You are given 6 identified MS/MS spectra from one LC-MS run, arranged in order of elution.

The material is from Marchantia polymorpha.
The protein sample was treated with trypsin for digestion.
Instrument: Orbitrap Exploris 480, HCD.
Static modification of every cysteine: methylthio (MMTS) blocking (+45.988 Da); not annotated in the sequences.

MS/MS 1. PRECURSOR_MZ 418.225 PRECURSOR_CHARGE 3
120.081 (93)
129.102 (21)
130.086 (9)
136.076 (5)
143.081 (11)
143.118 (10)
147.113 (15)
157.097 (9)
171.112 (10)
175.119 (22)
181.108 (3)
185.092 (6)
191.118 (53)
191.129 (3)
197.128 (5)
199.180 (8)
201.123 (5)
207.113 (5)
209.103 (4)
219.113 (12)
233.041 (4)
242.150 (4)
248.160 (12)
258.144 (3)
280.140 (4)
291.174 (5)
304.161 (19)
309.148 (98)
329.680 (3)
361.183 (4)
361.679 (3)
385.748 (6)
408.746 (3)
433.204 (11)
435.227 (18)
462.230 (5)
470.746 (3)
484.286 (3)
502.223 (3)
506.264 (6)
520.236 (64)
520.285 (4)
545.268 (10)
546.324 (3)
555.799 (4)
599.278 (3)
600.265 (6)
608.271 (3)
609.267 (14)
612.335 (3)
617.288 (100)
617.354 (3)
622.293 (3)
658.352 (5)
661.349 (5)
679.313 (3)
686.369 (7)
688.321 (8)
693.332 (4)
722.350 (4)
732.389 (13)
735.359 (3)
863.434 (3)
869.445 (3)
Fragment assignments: {"147.113": "y1 +K", "248.160": "y2 +T", "546.324": "y5 +NLA", "661.349": "y6 +D", "732.389": "y7 +A", "869.445": "y8 +H", "435.227": "y8++", "470.746": "y9++ +A", "506.264": "y10++ +A", "555.799": "y11++ +V", "143.081": "b2 +AA", "242.150": "b3 +V", "129.102": "y1-H2O", "130.086": "y1-NH3", "462.230": "y9-NH3++", "545.268": "b12-NH3++"}
Interpretation: AAVAAHADNLATK [0.90]
Calculated mass: 1251.6571 Da

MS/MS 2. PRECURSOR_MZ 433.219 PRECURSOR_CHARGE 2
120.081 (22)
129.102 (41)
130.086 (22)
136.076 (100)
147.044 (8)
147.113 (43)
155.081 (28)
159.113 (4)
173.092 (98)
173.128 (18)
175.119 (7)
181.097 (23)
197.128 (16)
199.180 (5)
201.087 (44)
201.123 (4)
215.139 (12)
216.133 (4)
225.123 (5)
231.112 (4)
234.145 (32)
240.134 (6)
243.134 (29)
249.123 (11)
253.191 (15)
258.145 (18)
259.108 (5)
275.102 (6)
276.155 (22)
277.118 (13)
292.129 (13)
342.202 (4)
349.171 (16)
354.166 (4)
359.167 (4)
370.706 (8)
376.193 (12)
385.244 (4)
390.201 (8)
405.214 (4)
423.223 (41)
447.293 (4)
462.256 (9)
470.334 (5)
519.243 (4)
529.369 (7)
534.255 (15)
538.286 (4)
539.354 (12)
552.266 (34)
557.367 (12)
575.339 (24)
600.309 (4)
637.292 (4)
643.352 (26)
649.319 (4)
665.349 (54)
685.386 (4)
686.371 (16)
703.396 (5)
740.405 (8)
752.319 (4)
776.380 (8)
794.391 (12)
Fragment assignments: {"147.113": "y1 +K", "276.155": "y2 +E", "423.223": "y3 +F", "552.266": "y4 +E", "665.349": "y5 +I", "794.391": "y6 +E", "201.087": "b2 +AE", "129.102": "y1-H2O", "130.086": "y1-NH3", "258.145": "y2-H2O", "405.214": "y3-H2O", "534.255": "y4-H2O", "776.380": "y6-H2O", "173.092": "a2", "215.139": "internal-EI-CO", "225.123": "internal-EI-H2O", "243.134": "internal-EI", "249.123": "internal-EF-CO", "259.108": "internal-EF-H2O", "277.118": "internal-EF", "390.201": "internal-IEF", "519.243": "internal-EIEF", "120.081": "imm(F)"}
Interpretation: AEIEFEK [0.99]
Calculated mass: 864.4229 Da
Probable second peptide in the scan: YQLLDSK, 2+, precursor 433.73. Ions: y2 234.145, b2 292.129, y3 349.171, y4 462.256, y5 575.339, y6 703.396

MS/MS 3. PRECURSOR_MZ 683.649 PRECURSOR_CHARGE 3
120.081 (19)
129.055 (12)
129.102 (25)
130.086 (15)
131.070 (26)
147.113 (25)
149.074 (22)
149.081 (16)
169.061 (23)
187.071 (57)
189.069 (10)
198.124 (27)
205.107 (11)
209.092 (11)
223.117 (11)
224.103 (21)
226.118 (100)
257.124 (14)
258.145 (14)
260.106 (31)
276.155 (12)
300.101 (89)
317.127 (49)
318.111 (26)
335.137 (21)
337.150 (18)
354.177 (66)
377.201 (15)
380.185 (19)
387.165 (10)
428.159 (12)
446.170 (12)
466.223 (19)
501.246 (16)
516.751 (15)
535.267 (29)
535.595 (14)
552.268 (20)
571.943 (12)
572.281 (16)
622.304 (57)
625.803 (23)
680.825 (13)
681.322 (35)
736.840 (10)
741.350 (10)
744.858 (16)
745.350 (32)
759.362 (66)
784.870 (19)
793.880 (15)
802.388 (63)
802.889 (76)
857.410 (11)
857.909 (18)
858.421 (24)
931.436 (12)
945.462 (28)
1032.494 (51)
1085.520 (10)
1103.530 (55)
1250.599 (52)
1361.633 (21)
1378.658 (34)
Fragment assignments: {"147.113": "y1 +K", "276.155": "y2 +E", "377.201": "y3 +T", "535.267": "y5 +SA", "622.304": "y6 +S", "759.362": "y7 +H", "380.185": "y7++", "945.462": "y9 +SV", "1032.494": "y10 +S", "516.751": "y10++", "1103.530": "y11 +A", "552.268": "y11++", "1250.599": "y12 +F", "625.803": "y12++", "1378.658": "y13 +Q", "802.388": "y15++ +PQ", "187.071": "b2 +EG", "318.111": "b3 +M", "446.170": "b4 +Q", "129.102": "y1-H2O", "130.086": "y1-NH3", "258.145": "y2-H2O", "741.350": "y7-H2O", "1085.520": "y11-H2O", "1361.633": "y13-NH3", "680.825": "y13-H2O++", "681.322": "y13-NH3++", "744.858": "y14-H2O++", "745.350": "y14-NH3++", "793.880": "y15-NH3++", "857.410": "y16-H2O++", "857.909": "y16-NH3++", "169.061": "b2-H2O", "300.101": "b3-H2O", "428.159": "b4-H2O", "189.069": "internal-GM", "198.124": "internal-QP-CO", "226.118": "internal-QP", "257.124": "internal-QQ", "260.106": "internal-MQ", "317.127": "internal-GMQ", "354.177": "internal-QPQ", "501.246": "internal-PQQF", "572.281": "internal-PQQFA", "120.081": "imm(F)", "802.889": "y15++ isotope"}
Interpretation: EGMQPQQFASSVHSSATEK [0.99]
Calculated mass: 2047.9269 Da

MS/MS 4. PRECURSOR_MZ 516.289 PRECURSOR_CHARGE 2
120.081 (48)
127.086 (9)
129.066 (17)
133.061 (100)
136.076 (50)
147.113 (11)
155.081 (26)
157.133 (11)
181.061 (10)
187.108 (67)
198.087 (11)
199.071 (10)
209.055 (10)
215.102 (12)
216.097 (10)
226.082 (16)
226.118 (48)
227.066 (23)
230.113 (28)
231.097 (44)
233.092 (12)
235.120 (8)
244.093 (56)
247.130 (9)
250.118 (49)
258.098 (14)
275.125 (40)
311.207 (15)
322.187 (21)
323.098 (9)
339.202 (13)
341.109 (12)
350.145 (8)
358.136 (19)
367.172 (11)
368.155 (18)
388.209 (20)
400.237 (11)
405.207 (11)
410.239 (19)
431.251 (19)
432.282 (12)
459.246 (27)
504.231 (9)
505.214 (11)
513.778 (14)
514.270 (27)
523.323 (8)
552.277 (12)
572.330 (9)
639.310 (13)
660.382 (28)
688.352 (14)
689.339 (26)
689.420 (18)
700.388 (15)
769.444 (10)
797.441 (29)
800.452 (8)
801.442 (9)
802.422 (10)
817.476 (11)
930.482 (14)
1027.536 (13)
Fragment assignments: {"147.113": "y1 +K", "432.282": "y4 +ATI", "689.420": "y7 +SAV", "817.476": "y8 +Q", "215.102": "b2 +DV", "800.452": "y8-NH3", "400.237": "y8-H2O++", "187.108": "a2"}
Interpretation: DVQSAVATIK [0.90]
Calculated mass: 1030.5659 Da

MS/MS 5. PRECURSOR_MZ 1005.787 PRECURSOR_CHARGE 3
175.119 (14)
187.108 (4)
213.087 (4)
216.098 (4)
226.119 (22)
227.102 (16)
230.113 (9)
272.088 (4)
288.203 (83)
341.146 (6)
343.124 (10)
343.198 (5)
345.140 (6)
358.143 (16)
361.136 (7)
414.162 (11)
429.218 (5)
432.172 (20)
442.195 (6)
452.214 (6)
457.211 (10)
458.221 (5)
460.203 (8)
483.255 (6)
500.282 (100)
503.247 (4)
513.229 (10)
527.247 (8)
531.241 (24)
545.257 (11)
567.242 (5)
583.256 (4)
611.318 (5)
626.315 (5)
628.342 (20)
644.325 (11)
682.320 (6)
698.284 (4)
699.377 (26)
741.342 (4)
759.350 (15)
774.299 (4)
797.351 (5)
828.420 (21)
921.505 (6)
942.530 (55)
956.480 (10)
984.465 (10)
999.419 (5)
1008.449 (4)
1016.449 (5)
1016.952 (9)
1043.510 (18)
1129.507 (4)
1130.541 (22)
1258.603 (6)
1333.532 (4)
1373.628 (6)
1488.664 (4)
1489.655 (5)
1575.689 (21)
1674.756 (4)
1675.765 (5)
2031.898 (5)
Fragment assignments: {"175.119": "y1 +R", "288.203": "y2 +L", "500.282": "y4 +PD", "628.342": "y5 +Q", "699.377": "y6 +A", "828.420": "y7 +E", "956.480": "y8 +Q", "1043.510": "y9 +S", "1130.541": "y10 +S", "1258.603": "y11 +Q", "1373.628": "y12 +D", "1488.664": "y13 +D", "1575.689": "y14 +S", "1674.756": "y15 +V", "2031.898": "y18 +PEM", "1016.449": "y18++", "187.108": "b2 +VS", "460.203": "b5 +DSA", "531.241": "b6 +A", "644.325": "b7 +I", "759.350": "b8 +D", "984.465": "b10 +PQ", "483.255": "y4-NH3", "611.318": "y5-NH3", "442.195": "b5-H2O", "513.229": "b6-H2O", "626.315": "b7-H2O", "741.342": "b8-H2O", "503.247": "a6", "213.087": "internal-DP", "216.098": "internal-QS", "226.119": "internal-PQ", "227.102": "internal-PE", "230.113": "internal-SAA", "341.146": "internal-DPQ", "343.198": "internal-SAAI", "345.140": "internal-SQE", "358.143": "internal-PEM", "361.136": "internal-SDSA", "432.172": "internal-SSQE", "452.214": "internal-PQPE", "457.211": "internal-PEMV", "583.256": "internal-PQPEM", "682.320": "internal-PQPEMV", "1016.952": "y18++ isotope", "1489.655": "y13 isotope", "1675.765": "y15 isotope"}
Interpretation: VSDSAAIDPQPEMVSDDQSSQEAQPDLR [0.99]
Calculated mass: 3014.3411 Da

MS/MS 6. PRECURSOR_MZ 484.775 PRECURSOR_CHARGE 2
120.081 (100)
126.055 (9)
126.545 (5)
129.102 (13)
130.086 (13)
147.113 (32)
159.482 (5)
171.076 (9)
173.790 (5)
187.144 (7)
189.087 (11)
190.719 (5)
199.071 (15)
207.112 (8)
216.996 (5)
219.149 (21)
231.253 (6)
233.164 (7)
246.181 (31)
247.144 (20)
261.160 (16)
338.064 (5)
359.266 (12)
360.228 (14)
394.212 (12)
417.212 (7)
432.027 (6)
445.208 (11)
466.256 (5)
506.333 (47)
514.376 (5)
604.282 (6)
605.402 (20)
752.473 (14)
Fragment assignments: {"147.113": "y1 +K", "246.181": "y2 +V", "359.266": "y3 +L", "506.333": "y4 +F", "605.402": "y5 +V", "752.473": "y6 +F", "129.102": "y1-H2O", "130.086": "y1-NH3", "199.071": "b2-H2O", "445.208": "b4-H2O", "189.087": "a2", "219.149": "internal-FV-CO", "233.164": "internal-FL-CO", "247.144": "internal-FV", "261.160": "internal-FL", "360.228": "internal-VFL", "394.212": "internal-FVF", "120.081": "imm(F)"}
Interpretation: ESFVFLVK [0.99]
Calculated mass: 967.5379 Da